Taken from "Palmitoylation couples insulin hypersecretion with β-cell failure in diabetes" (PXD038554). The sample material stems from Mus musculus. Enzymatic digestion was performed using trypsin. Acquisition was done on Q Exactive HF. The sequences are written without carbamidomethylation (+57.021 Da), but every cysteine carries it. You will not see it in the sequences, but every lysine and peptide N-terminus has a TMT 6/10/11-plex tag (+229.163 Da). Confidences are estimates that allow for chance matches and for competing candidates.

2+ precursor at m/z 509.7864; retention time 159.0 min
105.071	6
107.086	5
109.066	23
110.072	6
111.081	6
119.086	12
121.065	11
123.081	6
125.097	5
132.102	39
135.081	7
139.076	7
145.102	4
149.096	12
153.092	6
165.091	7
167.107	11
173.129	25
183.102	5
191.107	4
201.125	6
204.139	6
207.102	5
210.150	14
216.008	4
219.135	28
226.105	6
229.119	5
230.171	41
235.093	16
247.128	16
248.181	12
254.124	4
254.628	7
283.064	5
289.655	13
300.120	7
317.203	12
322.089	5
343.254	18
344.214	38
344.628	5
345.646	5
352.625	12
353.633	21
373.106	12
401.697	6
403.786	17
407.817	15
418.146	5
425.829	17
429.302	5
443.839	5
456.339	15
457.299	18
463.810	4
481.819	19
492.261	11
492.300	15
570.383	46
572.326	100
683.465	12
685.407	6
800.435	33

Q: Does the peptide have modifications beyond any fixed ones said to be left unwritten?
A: No, nothing to report.

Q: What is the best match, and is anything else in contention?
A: NLDLDSI, 98%

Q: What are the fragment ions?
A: 572.326 (b3); 230.171 (whole tag); 132.102 (y1); 344.214 (b1); 800.435 (b5); 219.135 (y2); 457.299 (b2); 201.125 (y2-H2O); 685.407 (b4); 429.302 (a2)

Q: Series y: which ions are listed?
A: y1 and y2.

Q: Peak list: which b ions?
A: b1, b2, b3, b4 and b5.

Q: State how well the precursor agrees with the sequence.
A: The calculated value is m/z 509.7845, and the resulting error is +3.6 ppm.